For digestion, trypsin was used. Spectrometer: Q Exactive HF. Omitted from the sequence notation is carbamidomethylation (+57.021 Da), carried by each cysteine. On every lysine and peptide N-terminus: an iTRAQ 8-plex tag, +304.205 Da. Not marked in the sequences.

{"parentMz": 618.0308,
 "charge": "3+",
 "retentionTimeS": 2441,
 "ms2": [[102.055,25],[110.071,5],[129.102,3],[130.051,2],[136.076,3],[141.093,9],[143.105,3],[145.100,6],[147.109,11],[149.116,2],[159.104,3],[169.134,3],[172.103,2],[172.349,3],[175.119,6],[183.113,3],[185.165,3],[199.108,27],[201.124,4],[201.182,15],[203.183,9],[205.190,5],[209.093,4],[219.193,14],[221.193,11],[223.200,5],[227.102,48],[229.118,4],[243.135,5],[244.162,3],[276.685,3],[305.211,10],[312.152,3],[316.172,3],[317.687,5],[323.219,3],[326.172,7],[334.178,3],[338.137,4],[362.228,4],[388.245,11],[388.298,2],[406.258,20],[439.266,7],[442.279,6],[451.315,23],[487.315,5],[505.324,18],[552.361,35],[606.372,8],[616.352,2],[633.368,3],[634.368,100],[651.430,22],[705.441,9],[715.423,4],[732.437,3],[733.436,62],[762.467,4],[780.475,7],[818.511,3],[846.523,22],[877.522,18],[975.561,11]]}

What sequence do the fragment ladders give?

At charge 3+, a precursor m/z of 618.0308 gives a neutral mass of 1851.071 Da.

We read the y series from the C-terminus, starting from water plus a proton (19.018):
y1 451.315: +432.297 = K(+304.21)
y2 552.361: +101.046 = T
y3 651.430: +99.069 = V
y4 780.475: +129.045 = E
y5 877.522: +97.047 = P
End of the y ladder to MH+: 974.56 = residues left unassigned

From the N-terminus, the b series, with one proton (1.007) as its origin:
b1 406.258: +405.251 = T with the terminal +304.21
b2 505.324: +99.066 = V
b3 634.368: +129.044 = E
b4 733.436: +99.068 = V
b5 846.523: +113.087 = L/I
b6 975.561: +129.038 = E

The peptide in the match is TVEVLEPEVTK, at 1851.081 Da by calculation. The ladders do not distinguish L from I.

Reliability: 99%
Fragment ions: b3 (634.368); b4 (733.436); internal EP (227.102); y2 (552.361); internal EP-CO (199.108); Imm-E (102.055); y1 (451.315); b5 (846.523); y3 (651.430); b1 (406.258); y5 (877.522); b2 (505.324); b6 (975.561); whole tag (305.211); a4 (705.441); a3 (606.372); y4 (780.475); y5^2 (439.266); internal PEV (326.172); b2-H2O (487.315); internal LE (243.135); internal VT (201.124); internal VE (229.118); b4-H2O (715.423); internal EP-H2O (209.093); y4-H2O (762.467); internal VT-H2O (183.113); y2^2 (276.685); b3-H2O (616.352)